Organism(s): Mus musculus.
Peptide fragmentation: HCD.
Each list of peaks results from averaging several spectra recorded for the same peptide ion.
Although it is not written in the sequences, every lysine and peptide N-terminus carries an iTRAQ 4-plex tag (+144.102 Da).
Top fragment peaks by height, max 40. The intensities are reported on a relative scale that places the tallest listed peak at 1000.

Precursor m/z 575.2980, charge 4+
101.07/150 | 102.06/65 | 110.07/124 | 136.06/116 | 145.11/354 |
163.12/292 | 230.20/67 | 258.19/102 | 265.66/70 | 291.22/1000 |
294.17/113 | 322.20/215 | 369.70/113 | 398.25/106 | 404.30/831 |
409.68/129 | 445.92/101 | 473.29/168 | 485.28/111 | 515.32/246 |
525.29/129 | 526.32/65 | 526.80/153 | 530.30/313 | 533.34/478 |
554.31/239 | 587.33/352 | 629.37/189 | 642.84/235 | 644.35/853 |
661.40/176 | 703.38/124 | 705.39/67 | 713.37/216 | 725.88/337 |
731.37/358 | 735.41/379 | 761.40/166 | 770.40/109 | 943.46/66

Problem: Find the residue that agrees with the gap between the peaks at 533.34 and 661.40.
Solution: The gap is 128.06, which matches glutamine (Q), residue mass 128.06.

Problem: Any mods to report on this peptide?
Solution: Yes. What should be reported: phosphorylation on S12.

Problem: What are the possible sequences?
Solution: LGTGGGGSPDKS(ph)PSAQELK 85% or LGTGGGGSPDKSPS(ph)AQELK 15%
The peaks do not settle the modification site.

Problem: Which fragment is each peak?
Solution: [(101.07, "Q immonium"), (102.06, "E immonium"), (145.11, "tag ion"), (230.20, "a1"), (258.19, "b1"), (291.22, "y1"), (322.20, "y4-H2O(2+)"), (398.25, "b3-H2O"), (404.30, "y2"), (473.29, "b4"), (530.30, "b5"), (533.34, "y3"), (587.33, "b6"), (629.37, "y9-H3PO4(2+)"), (642.84, "b12-H3PO4(2+)"), (644.35, "b7"), (661.40, "y4"), (703.38, "a8"), (713.37, "b8-H2O"), (731.37, "b8"), (735.41, "y11-H3PO4(2+)"), (770.40, "b15-H3PO4(2+)"), (943.46, "b10")]

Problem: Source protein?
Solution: E3 ubiquitin-protein ligase CHIP (Stub1, Q9WUD1), residues 13 to 31.